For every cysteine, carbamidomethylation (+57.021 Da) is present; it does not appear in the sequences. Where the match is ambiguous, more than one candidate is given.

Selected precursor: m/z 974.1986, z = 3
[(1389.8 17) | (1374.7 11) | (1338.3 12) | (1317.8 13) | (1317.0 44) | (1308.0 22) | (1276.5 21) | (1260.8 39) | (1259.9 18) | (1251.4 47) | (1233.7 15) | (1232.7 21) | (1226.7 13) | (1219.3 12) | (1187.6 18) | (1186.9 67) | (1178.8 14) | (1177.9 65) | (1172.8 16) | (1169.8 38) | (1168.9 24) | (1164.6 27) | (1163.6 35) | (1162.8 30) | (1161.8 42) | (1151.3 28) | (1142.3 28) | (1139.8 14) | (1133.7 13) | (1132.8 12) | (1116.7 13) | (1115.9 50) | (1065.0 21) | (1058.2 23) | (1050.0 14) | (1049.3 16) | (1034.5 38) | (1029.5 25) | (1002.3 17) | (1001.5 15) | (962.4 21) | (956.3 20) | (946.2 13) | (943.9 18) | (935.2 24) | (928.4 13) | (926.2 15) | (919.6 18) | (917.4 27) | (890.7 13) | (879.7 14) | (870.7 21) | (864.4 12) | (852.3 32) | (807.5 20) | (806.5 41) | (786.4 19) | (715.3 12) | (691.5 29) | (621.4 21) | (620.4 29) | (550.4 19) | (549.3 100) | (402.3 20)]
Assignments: y3 +LNR (402.3); y4 +F (549.3); y5 +A (620.4); y6 +A (691.5); y7 +D (806.5); y8 +I (919.6); y9 +D (1034.5); y10 +E (1163.6); y12 +LL (1389.8); y15++ +SII (852.3); b16++ (879.7); b18++ +ED (1001.5); b19++ +I (1058.2); b20++ +D (1115.9); b21++ +A (1151.3); b22++ +A (1186.9); b24++ +FL (1317.0); b16-H2O++ (870.7); b17-H2O++ (935.2); b19-H2O++ (1049.3); b21-H2O++ (1142.3); b22-H2O++ (1177.9); b23-H2O++ (1251.4); y4 isotope (550.4); y7 isotope (807.5); y10 isotope (1164.6)
Interpretation: LNHLLTTAPEQSIILLEDIDAAFLNR
Est. probability: 0.99
Mods: none; Chemical formula: C131H214N34O41; Monoisotopic mass: 2919.5706 Da; Precursor mass error: +1.2 ppm; Explained intensity: 55%; Bonds covered: 11 of 25; Order not shown by the fragments: L1-Q11, S12-I14, N25-R26

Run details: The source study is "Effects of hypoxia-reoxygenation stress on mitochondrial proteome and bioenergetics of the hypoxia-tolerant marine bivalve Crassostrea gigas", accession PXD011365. The analysed material came from Magallana gigas. The sample: material: gill mitochondria; extract: phosphoprotein-enriched mitochondrial proteins. Peptides were produced with trypsin as the protease. The fragment scans are low resolution (about ±0.5 m/z).